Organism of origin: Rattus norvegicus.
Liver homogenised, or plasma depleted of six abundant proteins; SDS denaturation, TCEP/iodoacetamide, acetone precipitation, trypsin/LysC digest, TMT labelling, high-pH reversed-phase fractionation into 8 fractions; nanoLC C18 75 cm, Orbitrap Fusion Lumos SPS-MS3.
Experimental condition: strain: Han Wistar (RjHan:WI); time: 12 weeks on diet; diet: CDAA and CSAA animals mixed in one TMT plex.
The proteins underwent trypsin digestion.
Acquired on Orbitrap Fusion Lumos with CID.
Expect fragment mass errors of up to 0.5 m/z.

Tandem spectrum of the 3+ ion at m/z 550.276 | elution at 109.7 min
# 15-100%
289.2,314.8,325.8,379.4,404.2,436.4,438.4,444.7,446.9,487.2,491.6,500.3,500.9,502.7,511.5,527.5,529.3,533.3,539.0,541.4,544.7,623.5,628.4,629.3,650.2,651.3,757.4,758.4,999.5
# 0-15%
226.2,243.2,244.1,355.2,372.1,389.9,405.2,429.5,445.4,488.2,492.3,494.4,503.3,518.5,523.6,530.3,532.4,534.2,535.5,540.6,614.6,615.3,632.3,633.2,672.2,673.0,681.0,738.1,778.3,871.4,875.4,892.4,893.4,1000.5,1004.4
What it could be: {"(+229.16)-ADIVENQVM(+15.99)DNR": "99%"}
Modifications: a TMT 6/10/11-plex tag on the N-terminus and oxidation on M9
Chemical formula: C64[13C]4H114N19[15N]O25S
Calculated monoisotopic mass: 1647.8089 Da
Bonds covered: 8 of 11
Residues the ladder does not order: A1-I3, V8-M9
Peak annotations: y2 +NR at 289.2, y3 +D at 404.2, y5 +VM(+15.99) at 650.2, y5(2+) at 325.8, y6 +Q at 778.3, y6(2+) at 389.9, y7 +N at 892.4, y7(2+) at 446.9, y8(2+) +E at 511.5, b3 +(+229.16)-ADI at 529.3, b4 +V at 628.4, b4(2+) at 314.8, b5 +E at 757.4, b6 +N at 871.4, b6(2+) at 436.4, b7 +Q at 999.5, b7(2+) at 500.3, b9(2+) +VM(+15.99) at 623.5, b10(2+) +D at 681.0, b11(2+) +N at 738.1, y4-H2O at 533.3, y5-H2O at 632.3, y5-NH3 at 633.2, y7-NH3 at 875.4, y8-NH3 at 1004.4, prec-H2O(3+) at 544.7, y3 M+1 at 405.2, b3 M+1 at 530.3, b4 M+1 at 629.3, y5 M+1 at 651.3, b5 M+1 at 758.4, y7 M+1 at 893.4, b7 M+1 at 1000.5